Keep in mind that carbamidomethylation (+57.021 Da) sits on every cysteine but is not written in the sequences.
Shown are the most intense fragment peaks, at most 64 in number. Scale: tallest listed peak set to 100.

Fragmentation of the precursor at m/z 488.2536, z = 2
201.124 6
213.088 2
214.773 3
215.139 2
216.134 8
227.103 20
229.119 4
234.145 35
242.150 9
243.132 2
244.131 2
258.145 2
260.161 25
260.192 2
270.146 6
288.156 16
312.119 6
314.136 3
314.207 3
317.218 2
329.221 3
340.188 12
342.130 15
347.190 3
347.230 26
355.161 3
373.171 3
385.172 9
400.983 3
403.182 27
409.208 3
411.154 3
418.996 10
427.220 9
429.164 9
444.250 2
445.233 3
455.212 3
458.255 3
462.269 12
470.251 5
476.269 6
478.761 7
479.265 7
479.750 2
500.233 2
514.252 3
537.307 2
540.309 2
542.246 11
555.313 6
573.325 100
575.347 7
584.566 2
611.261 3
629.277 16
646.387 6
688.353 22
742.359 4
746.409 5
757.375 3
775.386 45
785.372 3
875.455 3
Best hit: K(+72.02)SDPELSK
How sure: 75%
Measured neutral mass: 974.493 Da
Marked peaks: 201.12 [int LS] | 213.09 [int DP] | 215.14 [int EL-28] | 216.13 [y2-18] | 227.10 [int PE] | 234.15 [y2] | 243.13 [int EL] | 260.16 [a2] | 270.15 [b2-18] | 288.16 [b2] | 329.22 [y3-18] | 340.19 [int PEL] | 342.13 [int DPE] | 347.23 [y3] | 385.17 [b3-18] | 403.18 [b3] | 427.22 [int PELS] | 429.16 [int SDPE] | 455.21 [int DPEL] | 458.26 [y4-18] | 476.27 [y4] | 500.23 [b4] | 555.31 [y5-18] | 573.33 [y5] | 611.26 [b5-18] | 629.28 [b5] | 688.35 [y6] | 742.36 [b6] | 757.38 [y7-18] | 775.39 [y7]

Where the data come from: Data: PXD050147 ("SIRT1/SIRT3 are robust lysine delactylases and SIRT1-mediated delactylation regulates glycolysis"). Organism(s): Homo sapiens. The sample: strain: HepG2; material: cells; health: hepatoblastoma; genotype: SIRT1 knockout; extract: lysine lactylation peptide enrichment (pan anti-Kla). Proteins were subjected to digestion with trypsin. Acquisition details: instrument Q Exactive HF, fragmentation HCD.